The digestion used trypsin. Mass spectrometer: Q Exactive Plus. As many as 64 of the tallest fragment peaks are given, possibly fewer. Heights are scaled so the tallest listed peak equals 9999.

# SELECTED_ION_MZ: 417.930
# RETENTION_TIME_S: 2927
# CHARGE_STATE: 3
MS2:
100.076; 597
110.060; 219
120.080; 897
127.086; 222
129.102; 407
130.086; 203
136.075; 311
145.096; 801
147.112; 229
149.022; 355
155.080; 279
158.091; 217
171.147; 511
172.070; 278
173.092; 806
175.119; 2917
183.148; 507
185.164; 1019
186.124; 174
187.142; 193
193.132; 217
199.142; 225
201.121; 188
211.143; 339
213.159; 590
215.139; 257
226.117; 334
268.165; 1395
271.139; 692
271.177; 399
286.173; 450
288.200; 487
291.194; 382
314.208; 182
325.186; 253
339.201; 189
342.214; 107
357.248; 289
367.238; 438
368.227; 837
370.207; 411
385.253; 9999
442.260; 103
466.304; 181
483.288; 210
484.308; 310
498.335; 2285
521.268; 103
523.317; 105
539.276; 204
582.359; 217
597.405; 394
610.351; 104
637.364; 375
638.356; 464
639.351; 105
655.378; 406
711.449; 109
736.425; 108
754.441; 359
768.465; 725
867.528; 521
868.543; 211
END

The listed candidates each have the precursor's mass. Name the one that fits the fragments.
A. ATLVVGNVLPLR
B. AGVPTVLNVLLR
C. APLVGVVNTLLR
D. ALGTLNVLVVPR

Answer: A

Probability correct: 0.99
Identified fragments: a2 = 145.096 | b2-H2O = 155.080 | y1-NH3 = 158.091 | int. VV-CO = 171.147 | int. GN = 172.070 | b2 = 173.092 | y1 = 175.119 | int. LP-CO = 183.148 | int. LV-CO = 185.164 | int. TL-CO = 187.142 | y3(2+) = 193.132 | int. VV = 199.142 | int. LP = 211.143 | int. LV = 213.159 | int. TL = 215.139 | b3-H2O = 268.165 | int. VGN = 271.139 | y2-NH3 = 271.177 | b3 = 286.173 | y2 = 288.200 | int. TLV = 314.208 | b4-H2O = 367.238 | y3-NH3 = 368.227 | int. VVGN = 370.207 | y3 = 385.253 | b5-H2O = 466.304 | b5 = 484.308 | y4 = 498.335 | b6-H2O = 523.317 | y11-NH3(2+) = 582.359 | y5 = 597.405 | b7-H2O = 637.364 | b7-NH3 = 638.356 | b7 = 655.378 | y6 = 711.449 | b8-H2O = 736.425 | b8 = 754.441 | y7 = 768.465 | b9 = 867.528